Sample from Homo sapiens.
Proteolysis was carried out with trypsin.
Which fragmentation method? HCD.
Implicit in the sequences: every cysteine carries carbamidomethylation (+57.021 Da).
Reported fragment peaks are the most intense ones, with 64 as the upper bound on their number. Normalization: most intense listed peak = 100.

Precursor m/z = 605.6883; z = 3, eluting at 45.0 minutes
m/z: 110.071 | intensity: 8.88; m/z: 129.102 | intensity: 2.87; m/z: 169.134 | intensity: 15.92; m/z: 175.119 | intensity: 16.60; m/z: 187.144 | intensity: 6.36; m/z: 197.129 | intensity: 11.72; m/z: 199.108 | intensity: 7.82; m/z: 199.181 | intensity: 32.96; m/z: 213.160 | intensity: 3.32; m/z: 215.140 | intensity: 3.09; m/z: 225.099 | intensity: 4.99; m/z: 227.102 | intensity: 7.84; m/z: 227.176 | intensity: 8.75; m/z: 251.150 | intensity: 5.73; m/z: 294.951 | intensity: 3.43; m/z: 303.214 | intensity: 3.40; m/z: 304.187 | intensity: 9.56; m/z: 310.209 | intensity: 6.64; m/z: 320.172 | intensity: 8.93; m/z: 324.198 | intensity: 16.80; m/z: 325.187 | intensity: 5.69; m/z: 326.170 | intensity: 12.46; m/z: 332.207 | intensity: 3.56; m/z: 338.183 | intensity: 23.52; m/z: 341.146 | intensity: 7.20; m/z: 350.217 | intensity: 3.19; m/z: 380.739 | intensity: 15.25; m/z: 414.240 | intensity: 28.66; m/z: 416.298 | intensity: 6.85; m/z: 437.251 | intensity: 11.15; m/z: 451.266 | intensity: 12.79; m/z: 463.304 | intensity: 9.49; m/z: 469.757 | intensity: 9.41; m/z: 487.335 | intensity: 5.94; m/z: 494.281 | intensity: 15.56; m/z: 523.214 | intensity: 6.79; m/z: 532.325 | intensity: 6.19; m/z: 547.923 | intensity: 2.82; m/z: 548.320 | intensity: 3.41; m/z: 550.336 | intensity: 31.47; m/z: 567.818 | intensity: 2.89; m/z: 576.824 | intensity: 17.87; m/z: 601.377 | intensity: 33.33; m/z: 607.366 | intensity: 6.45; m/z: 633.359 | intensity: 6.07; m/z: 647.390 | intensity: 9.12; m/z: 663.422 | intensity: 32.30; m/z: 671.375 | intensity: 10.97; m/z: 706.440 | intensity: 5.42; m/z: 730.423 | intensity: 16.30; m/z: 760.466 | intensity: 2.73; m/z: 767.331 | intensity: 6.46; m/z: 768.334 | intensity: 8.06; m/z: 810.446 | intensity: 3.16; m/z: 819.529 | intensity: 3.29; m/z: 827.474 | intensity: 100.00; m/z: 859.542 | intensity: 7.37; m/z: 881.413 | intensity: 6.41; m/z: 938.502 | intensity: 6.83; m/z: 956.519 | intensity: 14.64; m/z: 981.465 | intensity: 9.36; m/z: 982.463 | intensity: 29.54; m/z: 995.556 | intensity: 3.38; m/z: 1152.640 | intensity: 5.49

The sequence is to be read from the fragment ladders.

For the precursor at m/z 605.6883 in charge state 3+, the neutral mass is 1814.043 Da.

The y ions, taken from the C-terminus, build up from water plus a proton (19.018):
y1 175.119: +156.101 = R
y2 303.214: +128.095 = K
y3 416.298: +113.084 = L/I
y4 487.335: +71.037 = A
y5 601.377: +114.042 = N
y6 730.423: +129.046 = E
y7 827.474: +97.051 = P
y8 956.519: +129.045 = maybe E
y10 1152.640: +196.121 = possibly P + V (order not shown)
The last y ion falls 662.41 short of MH+, which corresponds to an unread stretch

b series, read from the N-terminus, beginning at a proton (1.007):
b 338.183: +337.176 = an unread stretch
b 451.266: +113.083 = L/I
b 550.336: +99.070 = V
b 663.422: +113.086 = L/I
b 760.466: +97.044 = P
b 859.542: +99.076 = V

These steps get as far as (337.176 Da)LVLPV(129.045 Da)PENALKR, leaving the gaps open. L is written for L/I.

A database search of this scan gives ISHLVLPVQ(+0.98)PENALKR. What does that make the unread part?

Gap 337.176 -> ISH (337.175)
Gap 129.045 -> Q(+0.98) (129.043)
Whole peptide: calculated 1814.041 Da, measured 1814.043.

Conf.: 99%
Marked peaks:
H immonium: 110.071
int. PV-28: 169.134
y1: 175.119
int. PV: 197.129
int. Q(+0.98)P-28: 199.108
int. LV: 213.160
int. SH: 225.099
int. Q(+0.98)P: 227.102
int. HL: 251.150
y2: 303.214
b3-18: 320.172
int. PVQ(+0.98): 326.170
b3: 338.183
int. PEN: 341.146
int. HLV: 350.217
b7^2+: 380.739
y7^2+: 414.240
y3: 416.298
int. SHLV: 437.251
b4: 451.266
int. HLVL: 463.304
y8-18^2+: 469.757
y4: 487.335
b5-18: 532.325
b5: 550.336
y10-18^2+: 567.818
y10^2+: 576.824
y5: 601.377
y11^2+: 633.359
b6: 663.422
y6: 730.423
b7: 760.466
y7-17: 810.446
y7: 827.474
b8: 859.542
y8-18: 938.502
y8: 956.519
y10: 1152.640